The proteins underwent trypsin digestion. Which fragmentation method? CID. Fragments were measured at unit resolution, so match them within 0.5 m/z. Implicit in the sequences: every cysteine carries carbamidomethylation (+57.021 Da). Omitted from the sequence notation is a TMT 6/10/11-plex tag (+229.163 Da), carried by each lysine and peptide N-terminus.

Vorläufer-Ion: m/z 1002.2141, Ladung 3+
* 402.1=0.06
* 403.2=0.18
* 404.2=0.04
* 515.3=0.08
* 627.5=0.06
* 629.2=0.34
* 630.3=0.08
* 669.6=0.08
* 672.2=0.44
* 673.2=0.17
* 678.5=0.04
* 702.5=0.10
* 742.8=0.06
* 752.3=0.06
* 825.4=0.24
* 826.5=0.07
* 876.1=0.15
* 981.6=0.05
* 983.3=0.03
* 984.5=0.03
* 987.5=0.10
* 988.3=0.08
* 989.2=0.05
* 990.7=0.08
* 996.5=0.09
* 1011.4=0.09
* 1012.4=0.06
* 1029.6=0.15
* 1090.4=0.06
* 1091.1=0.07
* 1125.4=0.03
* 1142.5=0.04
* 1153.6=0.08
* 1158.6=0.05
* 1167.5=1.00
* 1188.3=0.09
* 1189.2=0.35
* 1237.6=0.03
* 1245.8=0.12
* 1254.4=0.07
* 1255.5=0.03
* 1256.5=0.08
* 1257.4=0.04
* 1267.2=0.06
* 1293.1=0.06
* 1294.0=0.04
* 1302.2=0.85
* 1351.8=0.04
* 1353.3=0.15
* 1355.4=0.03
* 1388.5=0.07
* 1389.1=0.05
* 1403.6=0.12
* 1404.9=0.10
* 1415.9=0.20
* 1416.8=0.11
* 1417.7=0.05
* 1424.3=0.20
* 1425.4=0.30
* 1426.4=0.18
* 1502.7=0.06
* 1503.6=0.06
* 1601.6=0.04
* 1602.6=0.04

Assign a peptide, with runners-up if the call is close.
ATLNPVWNETFVFNLKPGDVER
Confidence: confident, 99%
Other possibilities: none

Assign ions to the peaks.
403.2  y3 +VER
672.2  y6 +PGD
1029.6  y7 +K
1142.5  y8 +L
1256.5  y9 +N
1403.6  y10 +F
702.5  y10++
876.1  y13++ +TFV
1090.4  y16++ +WNE
1188.3  y18++ +PV
1245.8  y19++ +N
1302.2  y20++ +L
402.1  b2 +AT
515.3  b3 +L
629.2  b4 +N
1011.4  b7 +PVW
1254.4  b9 +NE
1355.4  b10 +T
1601.6  b12 +FV
1167.5  b16++
1415.9  b21++
1237.6  b9-NH3
825.4  b6 or y12++
996.5  precursor-H2O+++
404.2  y3 iso1
630.3  b4 iso1
673.2  y6 iso1
1255.5  b9 iso1
1257.4  y9 iso1
1602.6  b12 iso1